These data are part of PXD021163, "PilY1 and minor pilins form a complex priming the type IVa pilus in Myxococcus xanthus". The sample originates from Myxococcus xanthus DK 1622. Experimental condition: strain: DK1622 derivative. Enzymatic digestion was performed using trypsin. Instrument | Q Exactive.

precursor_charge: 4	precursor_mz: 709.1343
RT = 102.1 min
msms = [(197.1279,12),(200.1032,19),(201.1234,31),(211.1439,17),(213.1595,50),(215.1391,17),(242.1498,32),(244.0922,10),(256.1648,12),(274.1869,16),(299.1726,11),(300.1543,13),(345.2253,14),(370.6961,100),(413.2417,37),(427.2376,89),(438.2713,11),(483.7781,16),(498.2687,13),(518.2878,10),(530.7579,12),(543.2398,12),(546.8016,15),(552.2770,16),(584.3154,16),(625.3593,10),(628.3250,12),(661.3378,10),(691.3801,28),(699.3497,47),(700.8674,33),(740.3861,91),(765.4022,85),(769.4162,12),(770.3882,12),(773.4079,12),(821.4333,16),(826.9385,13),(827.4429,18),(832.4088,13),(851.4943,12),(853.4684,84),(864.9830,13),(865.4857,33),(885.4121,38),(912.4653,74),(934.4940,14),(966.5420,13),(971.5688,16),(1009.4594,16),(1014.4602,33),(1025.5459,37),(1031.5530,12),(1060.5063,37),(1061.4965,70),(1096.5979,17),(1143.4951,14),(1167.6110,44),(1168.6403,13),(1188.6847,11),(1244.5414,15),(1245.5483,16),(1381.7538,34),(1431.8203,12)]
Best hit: FRHLADLLSGADGVTLAALFGPEHGIR (confident, 99%)
Modified residues: none; Monoisotopic mass: 2832.5035 Da; Bond coverage: 13 of 26; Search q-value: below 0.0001; Species: Myxococcus xanthus
Fragment assignments: {"345.23": "y3 +GIR", "765.40": "y7", "912.47": "y8 +F", "1025.55": "y9 +L", "1096.60": "y10 +A", "1167.61": "y11 +A", "584.32": "y11^2+", "1381.75": "y13 +TL", "691.38": "y13^2+", "769.42": "y15^2+ +GV", "826.94": "y16^2+ +D", "934.49": "y19^2+ +SGA", "625.36": "b5", "740.39": "b6 +D", "370.70": "b6^2+", "853.47": "b7 +L", "427.24": "b7^2+", "966.54": "b8 +L", "483.78": "b8^2+", "518.29": "b9-18^2+", "546.80": "b10-18^2+", "413.24": "a3", "197.13": "TL-18 internal", "201.12": "LS internal", "215.14": "TL internal", "244.09": "GAD internal", "256.16": "LAA internal", "300.15": "LAD internal", "827.44": "y16^2+ 13C"}